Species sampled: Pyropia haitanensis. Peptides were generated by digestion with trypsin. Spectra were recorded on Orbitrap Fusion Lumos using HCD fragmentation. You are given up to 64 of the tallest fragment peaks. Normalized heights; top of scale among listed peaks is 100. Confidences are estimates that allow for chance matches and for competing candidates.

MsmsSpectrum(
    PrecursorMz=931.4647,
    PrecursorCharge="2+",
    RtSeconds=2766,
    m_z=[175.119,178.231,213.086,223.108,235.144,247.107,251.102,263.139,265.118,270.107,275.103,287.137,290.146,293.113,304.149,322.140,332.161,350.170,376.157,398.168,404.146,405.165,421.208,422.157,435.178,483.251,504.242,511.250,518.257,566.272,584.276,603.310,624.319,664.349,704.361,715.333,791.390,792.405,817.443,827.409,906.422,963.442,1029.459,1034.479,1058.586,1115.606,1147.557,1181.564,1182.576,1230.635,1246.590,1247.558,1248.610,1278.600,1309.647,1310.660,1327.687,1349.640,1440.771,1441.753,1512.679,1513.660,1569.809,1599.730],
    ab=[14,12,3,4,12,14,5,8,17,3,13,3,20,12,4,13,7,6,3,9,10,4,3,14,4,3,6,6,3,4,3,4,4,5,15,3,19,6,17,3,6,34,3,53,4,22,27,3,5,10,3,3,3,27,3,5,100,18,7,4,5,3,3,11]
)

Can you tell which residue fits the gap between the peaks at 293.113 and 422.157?
The interval measures 129.044 and matches glutamate (E), residue mass 129.043.

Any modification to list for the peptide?
None.

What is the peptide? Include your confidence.
EYELPDGQIITVAEER - 0.99

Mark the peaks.
y12 1327.687 | y10 1115.606 | a2 265.118 | y7 817.443 | y6 704.361 | y1 175.119 | b3 422.157 | b2-H2O 275.103 | b2 293.113 | b3-H2O 404.146 | y11 1230.635 | internal PDGQ 398.168 | y13 1440.771 | internal PDGQI 511.250 | y4 504.242 | y12-NH3 1310.660 | y12(2+) 664.349 | y9 1058.586 | y5 603.310 | y14 1569.809 | internal PDG 270.107 | y2-NH3 287.137 | internal PD 213.086
Likely co-fragmented peptide: YVSYAMIAGDSSVLDDR (2+), giving b2 263.139 | y2 290.146 | b3 350.170 | y4 518.257 | b5 584.276 | y7 791.390 | y8 906.422 | y9 963.442 | y10 1034.479 | y11 1147.557 | y12 1278.600 | y13 1349.640 | y15 1599.730